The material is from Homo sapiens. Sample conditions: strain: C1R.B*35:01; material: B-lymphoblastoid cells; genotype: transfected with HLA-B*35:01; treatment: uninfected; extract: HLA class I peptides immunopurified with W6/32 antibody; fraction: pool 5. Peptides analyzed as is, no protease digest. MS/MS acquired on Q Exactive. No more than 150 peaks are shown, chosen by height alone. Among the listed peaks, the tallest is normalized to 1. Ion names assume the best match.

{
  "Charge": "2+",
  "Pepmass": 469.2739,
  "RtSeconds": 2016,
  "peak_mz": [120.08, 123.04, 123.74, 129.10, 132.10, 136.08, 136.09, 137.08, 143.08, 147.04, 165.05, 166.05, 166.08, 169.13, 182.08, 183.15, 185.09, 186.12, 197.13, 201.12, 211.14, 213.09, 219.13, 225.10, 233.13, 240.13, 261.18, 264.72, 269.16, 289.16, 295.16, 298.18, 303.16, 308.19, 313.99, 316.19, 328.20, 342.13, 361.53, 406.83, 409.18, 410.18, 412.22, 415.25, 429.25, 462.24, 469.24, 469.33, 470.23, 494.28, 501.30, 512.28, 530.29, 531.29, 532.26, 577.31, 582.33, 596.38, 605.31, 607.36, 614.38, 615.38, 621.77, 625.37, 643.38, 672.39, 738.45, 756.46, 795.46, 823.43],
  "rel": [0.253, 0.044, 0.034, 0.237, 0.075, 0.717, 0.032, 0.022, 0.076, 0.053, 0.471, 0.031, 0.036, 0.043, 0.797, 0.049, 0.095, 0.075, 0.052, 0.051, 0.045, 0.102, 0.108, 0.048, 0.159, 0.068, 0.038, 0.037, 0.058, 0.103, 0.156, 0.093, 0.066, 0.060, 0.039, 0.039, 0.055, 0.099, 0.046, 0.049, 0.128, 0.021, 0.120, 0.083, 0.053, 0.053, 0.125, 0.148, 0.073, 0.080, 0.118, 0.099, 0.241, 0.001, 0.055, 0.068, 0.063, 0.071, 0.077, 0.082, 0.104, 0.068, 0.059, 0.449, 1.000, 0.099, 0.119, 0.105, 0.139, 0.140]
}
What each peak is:
imm. Y	136.08
imm. Y isotope	137.08
b2	143.08
y1	182.08
int GK	186.12
y2	295.16
int TTI-H2O	298.18
int TTI	316.19
b4	328.20
b5-NH3	412.22
b6-H2O	512.28
b6	530.29
b6 isotope	531.29
a7	615.38
b7-H2O	625.37
b7	643.38
b8	756.46
y7	795.46
First choice: AAGKTTILY
Probability correct: 99%
Error: +5.6 ppm
Share of listed intensity explained: 49%
Bonds covered: 5 of 8
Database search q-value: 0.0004
Neutral mass: 936.533 Da
Residues whose order the peaks leave open: G3-K4